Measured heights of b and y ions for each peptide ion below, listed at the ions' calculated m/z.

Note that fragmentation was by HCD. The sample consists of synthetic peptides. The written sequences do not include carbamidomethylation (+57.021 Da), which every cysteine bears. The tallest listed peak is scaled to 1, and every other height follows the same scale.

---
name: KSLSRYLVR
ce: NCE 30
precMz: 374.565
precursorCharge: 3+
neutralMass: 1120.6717
m_z: [550.335,497.296,453.780,397.238,387.271,274.187,175.119]
rel: [0.03,1.00,0.13,0.05,0.01,0.01,0.12]
ion: ["y4","y8^2","y7^2","y6^2","y3","y2","y1"]

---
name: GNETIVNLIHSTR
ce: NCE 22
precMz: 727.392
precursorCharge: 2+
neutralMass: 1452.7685
m_z: [939.537,840.469,613.342,500.258,363.199]
rel: [1.00,0.67,0.33,0.67,0.33]
ion: ["y8","y7","y5","y4","y3"]

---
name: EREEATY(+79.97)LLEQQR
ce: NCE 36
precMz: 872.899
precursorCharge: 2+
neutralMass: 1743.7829
m_z: [1314.561,1201.561,1185.519,1130.524,1029.476,808.377,786.447,673.363,560.279,544.236,480.179,431.236,415.194,303.178,286.151,175.119]
rel: [0.16,0.37,0.10,0.30,0.23,0.27,0.30,0.36,0.37,0.36,0.06,0.68,0.22,0.31,0.53,1.00]
ion: ["b10","y9","b9","y8","y7","y12^2","y6","y5","y4","b4","b7^2","y3","b3","y2","b2","y1"]